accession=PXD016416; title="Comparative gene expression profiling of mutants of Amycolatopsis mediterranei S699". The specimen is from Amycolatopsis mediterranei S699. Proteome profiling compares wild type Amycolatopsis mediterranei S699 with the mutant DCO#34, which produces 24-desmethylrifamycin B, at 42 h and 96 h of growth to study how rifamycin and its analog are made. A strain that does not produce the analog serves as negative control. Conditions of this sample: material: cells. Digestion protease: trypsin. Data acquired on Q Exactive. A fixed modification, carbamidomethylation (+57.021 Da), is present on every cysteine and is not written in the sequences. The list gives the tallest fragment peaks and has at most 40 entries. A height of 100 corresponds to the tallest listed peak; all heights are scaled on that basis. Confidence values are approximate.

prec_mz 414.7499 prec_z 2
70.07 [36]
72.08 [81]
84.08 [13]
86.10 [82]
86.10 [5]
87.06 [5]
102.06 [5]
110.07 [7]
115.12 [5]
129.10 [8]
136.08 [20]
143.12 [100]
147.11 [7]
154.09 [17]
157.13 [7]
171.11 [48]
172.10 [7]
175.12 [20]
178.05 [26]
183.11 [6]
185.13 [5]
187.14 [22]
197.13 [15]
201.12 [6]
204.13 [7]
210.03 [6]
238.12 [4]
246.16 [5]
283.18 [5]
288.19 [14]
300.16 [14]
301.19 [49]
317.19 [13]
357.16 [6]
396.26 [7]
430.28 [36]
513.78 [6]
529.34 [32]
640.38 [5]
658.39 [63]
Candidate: AVEVLAAR (0.99)
Calculated mass: 827.4865 Da | Precursor mass error: -1.5 ppm | Bonds covered: 6 of 7 | Protein match: Sarcosine dehydrogenase (RAM_38785, A0A9R0UCN6) | Location: 147-154 | Stretches of unproven order: A1-V2
Peaks accounted for:
72.08 → immonium V
86.10 → immonium L/I
102.06 → immonium E
143.12 → a2
157.13 → internal LA-CO
171.11 → b2
175.12 → y1
185.13 → internal LA
246.16 → y2
300.16 → b3
317.19 → y3
430.28 → y4
529.34 → y5
640.38 → y6-H2O
658.39 → y6